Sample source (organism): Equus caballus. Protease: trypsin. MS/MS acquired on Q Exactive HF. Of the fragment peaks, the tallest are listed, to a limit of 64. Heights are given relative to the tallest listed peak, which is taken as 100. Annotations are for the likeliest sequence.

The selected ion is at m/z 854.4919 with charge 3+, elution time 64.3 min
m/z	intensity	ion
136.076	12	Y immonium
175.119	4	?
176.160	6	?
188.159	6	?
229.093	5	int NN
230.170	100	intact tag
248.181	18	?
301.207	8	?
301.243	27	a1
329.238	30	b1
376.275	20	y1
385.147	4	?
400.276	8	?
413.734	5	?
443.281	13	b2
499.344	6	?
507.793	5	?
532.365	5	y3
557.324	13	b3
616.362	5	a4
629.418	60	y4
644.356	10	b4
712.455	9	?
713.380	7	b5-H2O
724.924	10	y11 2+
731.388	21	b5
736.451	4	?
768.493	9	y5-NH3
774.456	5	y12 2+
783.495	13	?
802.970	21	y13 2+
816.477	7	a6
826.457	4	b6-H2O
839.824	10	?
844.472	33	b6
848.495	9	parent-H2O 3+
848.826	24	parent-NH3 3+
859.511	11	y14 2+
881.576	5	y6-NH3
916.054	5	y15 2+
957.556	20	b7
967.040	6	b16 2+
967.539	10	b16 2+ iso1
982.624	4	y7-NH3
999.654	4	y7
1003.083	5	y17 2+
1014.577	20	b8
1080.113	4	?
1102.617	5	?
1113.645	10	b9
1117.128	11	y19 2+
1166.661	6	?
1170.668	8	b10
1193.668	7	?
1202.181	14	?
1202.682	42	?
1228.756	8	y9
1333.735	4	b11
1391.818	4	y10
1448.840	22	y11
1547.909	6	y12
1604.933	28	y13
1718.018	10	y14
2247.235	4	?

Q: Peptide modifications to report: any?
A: Yes, list a TMT 6/10/11-plex tag on the N-terminus and a TMT 6/10/11-plex tag on K20.

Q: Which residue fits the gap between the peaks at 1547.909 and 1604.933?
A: The distance between the peaks is 57.024, which fits the residue mass of glycine (G), 57.021.

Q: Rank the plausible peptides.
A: [TMT6plex]-VNNSSLIGVGYTQTLRPGVK[TMT6plex] (99%)

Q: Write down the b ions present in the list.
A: b1, b2, b3, b4, b5, b6, b7, b8, b9, b10, b11 and b16.

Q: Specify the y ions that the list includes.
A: y1, y3, y4, y7, y9, y10, y11, y12, y13, y14, y15, y17 and y19.

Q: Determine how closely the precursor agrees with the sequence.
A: Calculated m/z: 854.4987; error: -8.0 ppm.

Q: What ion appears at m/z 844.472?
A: At m/z 844.472 the ion is b6, which denotes the first 6 residues (VNNSSL), charge 1+.